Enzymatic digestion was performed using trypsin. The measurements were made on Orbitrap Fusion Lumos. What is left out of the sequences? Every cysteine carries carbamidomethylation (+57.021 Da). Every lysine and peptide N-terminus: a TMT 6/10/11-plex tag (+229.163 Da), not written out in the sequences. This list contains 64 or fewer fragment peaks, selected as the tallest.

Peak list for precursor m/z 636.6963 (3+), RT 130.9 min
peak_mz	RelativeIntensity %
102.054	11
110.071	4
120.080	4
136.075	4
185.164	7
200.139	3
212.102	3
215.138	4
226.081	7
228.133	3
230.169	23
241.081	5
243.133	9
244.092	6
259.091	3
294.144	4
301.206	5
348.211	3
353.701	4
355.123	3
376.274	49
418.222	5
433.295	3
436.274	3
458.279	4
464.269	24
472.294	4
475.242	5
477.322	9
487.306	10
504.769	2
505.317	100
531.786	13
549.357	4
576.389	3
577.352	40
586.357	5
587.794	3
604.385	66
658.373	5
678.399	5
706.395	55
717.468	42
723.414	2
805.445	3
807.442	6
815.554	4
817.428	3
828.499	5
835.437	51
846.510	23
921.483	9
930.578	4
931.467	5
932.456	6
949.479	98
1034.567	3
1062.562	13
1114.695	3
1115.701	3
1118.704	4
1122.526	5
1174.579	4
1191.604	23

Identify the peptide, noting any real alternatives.
AYIEENLELVEK (prob. 99%)

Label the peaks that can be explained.
102.054	E immonium
136.075	Y immonium
200.139	internal NL-CO
215.138	internal IE-CO
226.081	internal EN-H2O
228.133	internal NL
230.169	cleaved tag
241.081	internal EE-H2O
243.133	internal IE
244.092	internal EN
259.091	internal EE
301.206	b1
376.274	y1
436.274	a2
464.269	b2
487.306	y2-H2O
505.317	y2
549.357	a3
577.352	b3
604.385	y3
678.399	a4
706.395	b4
717.468	y4
807.442	a5
817.428	b5-H2O
828.499	y5-H2O
835.437	b5
846.510	y5
921.483	a6
931.467	b6-H2O
932.456	b6-NH3
949.479	b6
1034.567	a7
1062.562	b7
1174.579	b8-NH3
1191.604	b8
Apparently also in the isolation window: ELWFSDDPNVTK/3 at m/z 637.01, with b2 472.294, y2 477.322, y3 576.389, b3 658.373, b4 805.445, b7 1122.526